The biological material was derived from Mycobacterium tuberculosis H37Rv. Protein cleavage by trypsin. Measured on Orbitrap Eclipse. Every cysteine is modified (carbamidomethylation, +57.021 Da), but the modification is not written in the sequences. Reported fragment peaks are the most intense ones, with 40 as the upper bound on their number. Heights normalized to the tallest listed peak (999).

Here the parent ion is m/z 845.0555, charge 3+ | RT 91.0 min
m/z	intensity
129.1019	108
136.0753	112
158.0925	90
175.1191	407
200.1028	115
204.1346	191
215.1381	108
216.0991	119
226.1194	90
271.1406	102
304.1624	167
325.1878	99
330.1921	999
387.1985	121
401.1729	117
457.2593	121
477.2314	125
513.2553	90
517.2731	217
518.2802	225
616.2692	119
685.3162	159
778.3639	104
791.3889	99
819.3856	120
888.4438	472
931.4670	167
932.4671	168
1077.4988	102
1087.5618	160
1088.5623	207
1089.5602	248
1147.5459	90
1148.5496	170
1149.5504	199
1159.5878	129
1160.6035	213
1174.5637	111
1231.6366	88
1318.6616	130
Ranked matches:
  NAQSQANADGIIDTDMPGSGLSADGK 60%
Precursor neutral mass: 2532.145 Da
Labelled peaks:
129.1019	108	y1-H2O
136.0753	112	none
158.0925	90	a2
175.1191	407	none
200.1028	115	none
204.1346	191	y2
215.1381	108	none
216.0991	119	none
226.1194	90	none
271.1406	102	none
304.1624	167	none
325.1878	99	none
330.1921	999	none
387.1985	121	none
401.1729	117	none
457.2593	121	none
477.2314	125	y5
513.2553	90	none
517.2731	217	none
518.2802	225	none
616.2692	119	none
685.3162	159	none
778.3639	104	none
791.3889	99	y9
819.3856	120	none
888.4438	472	y10
931.4670	167	none
932.4671	168	none
1077.4988	102	none
1087.5618	160	none
1088.5623	207	none
1089.5602	248	none
1147.5459	90	none
1148.5496	170	none
1149.5504	199	none
1159.5878	129	none
1160.6035	213	none
1174.5637	111	none
1231.6366	88	none
1318.6616	130	none